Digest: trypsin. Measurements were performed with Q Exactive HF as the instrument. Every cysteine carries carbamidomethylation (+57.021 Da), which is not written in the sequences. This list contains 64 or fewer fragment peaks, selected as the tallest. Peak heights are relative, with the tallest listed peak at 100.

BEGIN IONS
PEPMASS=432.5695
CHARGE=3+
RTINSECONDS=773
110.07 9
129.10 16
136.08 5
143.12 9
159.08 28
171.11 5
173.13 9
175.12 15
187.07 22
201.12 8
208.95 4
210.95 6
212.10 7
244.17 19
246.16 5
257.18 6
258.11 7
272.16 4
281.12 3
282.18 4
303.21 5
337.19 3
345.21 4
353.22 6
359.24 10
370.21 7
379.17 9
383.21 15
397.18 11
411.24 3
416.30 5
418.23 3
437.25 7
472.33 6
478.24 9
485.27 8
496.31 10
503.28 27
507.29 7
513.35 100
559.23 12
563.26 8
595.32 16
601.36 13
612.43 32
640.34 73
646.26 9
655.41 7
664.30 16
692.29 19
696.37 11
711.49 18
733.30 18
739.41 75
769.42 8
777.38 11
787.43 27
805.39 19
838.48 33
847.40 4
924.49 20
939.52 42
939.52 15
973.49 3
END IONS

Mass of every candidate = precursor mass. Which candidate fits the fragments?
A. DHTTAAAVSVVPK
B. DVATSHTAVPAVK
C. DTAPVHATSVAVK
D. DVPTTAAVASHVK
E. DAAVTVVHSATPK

The answer is E. Matched b and y ions by option: 1 for A, 1 for B, 0 for C, 0 for D and 10 for E.

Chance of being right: 99%
Fragment ions: 110.07 (immonium H), 129.10 (y1-H2O), 159.08 (a2), 187.07 (b2), 244.17 (y2), 258.11 (b3), 272.16 (internal AVT), 345.21 (y3), 370.21 (y7 2+), 397.18 (internal HSAT), 437.25 (internal TVVH), 485.27 (y5-H2O), 503.28 (y5), 640.34 (y6), 739.41 (y7), 838.48 (y8), 939.52 (y9)